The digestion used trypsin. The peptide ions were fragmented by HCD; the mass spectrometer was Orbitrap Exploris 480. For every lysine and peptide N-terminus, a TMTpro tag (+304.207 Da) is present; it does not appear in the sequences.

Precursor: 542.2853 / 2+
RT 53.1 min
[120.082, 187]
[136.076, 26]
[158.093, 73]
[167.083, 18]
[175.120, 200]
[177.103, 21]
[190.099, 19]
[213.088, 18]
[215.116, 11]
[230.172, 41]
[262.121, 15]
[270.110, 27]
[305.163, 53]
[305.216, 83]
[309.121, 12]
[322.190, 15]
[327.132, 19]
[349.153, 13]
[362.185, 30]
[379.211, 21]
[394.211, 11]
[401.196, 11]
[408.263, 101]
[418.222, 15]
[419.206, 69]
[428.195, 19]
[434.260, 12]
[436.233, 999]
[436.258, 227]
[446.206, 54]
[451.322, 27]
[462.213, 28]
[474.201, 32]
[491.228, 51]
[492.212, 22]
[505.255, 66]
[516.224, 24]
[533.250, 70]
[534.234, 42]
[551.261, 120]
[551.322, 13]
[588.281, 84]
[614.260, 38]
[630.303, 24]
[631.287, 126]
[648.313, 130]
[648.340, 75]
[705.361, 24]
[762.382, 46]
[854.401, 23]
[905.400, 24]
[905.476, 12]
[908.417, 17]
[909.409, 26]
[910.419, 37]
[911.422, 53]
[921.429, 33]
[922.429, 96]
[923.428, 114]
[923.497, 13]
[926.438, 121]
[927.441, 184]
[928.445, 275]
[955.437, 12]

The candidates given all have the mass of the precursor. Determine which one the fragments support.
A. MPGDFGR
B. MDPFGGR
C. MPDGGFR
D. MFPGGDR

Choose C, MPDGGFR. Matching the b and y ions to the spectrum gives 6 for A, 5 for B, 10 for C and 3 for D.

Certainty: confident
Fragment matches:
y4: 436.233
b1: 436.258
y1: 175.120
F immonium: 120.082
y6: 648.313
y6-NH3: 631.287
y5: 551.261
a1: 408.263
intact tag: 305.216
b3: 648.340
y1-NH3: 158.093
y5-H2O: 533.250
y4-NH3: 419.206
y2-NH3: 305.163
b5: 762.382
y5-NH3: 534.234
internal-PDGGF: 474.201
y3-NH3: 362.185
internal-PDG: 270.110
b4: 705.361
y6-H2O: 630.303
y3: 379.211
internal-PDGG: 327.132
internal-PD: 213.088
y2: 322.190
internal-GGF: 262.121
y4-H2O: 418.222